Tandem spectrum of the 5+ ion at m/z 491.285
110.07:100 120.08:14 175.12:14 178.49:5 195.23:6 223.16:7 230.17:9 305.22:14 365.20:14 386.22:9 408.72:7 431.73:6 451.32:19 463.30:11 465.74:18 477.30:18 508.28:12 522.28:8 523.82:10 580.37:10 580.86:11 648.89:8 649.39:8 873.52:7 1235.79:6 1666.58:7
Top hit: (tmtpro)-TAHDSNILHIDK(tmtpro)LPNR
Confidence: near certain, 99%
Alternatives: none
Modifications: a TMTpro tag on the N-terminus and a TMTpro tag on K12 | Molecular formula: C95[13C]14H180N28[15N]4O31 | Matched intensity: 64% | Bond coverage: 10 of 15 | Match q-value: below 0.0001 | Protein's organism: Mus musculus
Marked peaks:
- y1, 175.12
- y3, 386.22
- y6²⁺, 523.82
- y7²⁺, 580.37
- y8²⁺, 648.89
- b2, 477.30
- b4²⁺, 365.20
- b5²⁺, 408.72
- b6²⁺, 465.74
- b7²⁺, 522.28
- H immonium, 110.07
- tag ion, 305.22

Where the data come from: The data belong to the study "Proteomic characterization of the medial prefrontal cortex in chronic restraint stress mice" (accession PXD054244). The analysed material came from Mus musculus. Experimental condition: material: medial prefrontal cortex. Protease used: trypsin. Spectra from Orbitrap Fusion Lumos.